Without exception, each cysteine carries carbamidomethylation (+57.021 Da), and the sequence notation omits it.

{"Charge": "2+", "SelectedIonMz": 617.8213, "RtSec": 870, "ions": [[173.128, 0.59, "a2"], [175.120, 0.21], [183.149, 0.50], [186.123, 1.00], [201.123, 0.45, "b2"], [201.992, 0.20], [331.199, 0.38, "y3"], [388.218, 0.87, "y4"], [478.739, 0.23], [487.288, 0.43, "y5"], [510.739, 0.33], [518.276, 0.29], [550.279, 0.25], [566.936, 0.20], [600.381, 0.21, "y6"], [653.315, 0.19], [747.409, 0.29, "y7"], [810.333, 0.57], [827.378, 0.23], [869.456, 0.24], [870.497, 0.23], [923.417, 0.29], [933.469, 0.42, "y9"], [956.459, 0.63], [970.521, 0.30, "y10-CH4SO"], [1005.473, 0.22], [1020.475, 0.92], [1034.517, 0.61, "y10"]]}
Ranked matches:
1. VTTGEM(+15.99)LVGPSK (low)
2. VTTGEM(+15.99)IVGPSK (low)
The I/L forms fit the peaks equally well.
Precursor neutral mass: 1233.628 Da

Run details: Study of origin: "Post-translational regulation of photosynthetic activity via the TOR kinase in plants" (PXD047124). This sample is of Nicotiana benthamiana origin. Recorded for this sample: material: leaf; treatment: biotin labelling; extract: streptavidin enrichment of biotinylated proteins. Proteolysis: trypsin. Precursors were fragmented using HCD; instrument: Q Exactive.